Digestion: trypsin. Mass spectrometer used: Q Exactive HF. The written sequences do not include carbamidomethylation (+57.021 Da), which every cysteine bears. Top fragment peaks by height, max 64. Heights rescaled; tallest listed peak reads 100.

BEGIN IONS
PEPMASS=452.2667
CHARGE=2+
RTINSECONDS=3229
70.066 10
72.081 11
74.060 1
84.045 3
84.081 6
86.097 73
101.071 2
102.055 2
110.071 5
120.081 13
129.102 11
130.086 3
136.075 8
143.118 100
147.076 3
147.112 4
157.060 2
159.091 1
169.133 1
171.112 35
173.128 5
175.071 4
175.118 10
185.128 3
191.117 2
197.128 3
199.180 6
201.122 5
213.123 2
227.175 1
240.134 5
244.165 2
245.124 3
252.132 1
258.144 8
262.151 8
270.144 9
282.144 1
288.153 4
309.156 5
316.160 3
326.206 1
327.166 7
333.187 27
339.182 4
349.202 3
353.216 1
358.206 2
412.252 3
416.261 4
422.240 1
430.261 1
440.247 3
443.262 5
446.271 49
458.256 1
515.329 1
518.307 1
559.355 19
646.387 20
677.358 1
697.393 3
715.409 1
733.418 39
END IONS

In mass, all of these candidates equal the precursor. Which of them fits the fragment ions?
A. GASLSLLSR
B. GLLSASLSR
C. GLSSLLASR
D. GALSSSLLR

Final answer: C, GLSSLLASR. Compare the matched b and y ions: 2 for A, 4 for B, 10 for C and 1 for D.

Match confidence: firm, 99%
Assigned peaks: 86.097 immonium L/I | 143.118 a2+ | 147.076 SS-CO internal | 157.060 SS-H2O internal | 171.112 b2+ | 173.128 LS-CO internal | 175.071 SS internal | 175.118 y1+ | 185.128 LA internal | 199.180 LL-CO internal | 201.122 LS internal | 227.175 LL internal | 240.134 b3-H2O+ | 245.124 y2-NH3+ | 258.144 b3+ | 262.151 y2+ | 270.144 LSS-H2O internal | 288.153 LSS internal | 316.160 y3-NH3+ | 327.166 b4-H2O+ | 333.187 y3+ | 358.206 y7-H2O++ | 430.261 a5+ | 440.247 b5-H2O+ | 443.262 precursor-H2O++ | 446.271 y4+ | 458.256 b5+ | 559.355 y5+ | 646.387 y6+ | 715.409 y7-H2O+ | 733.418 y7+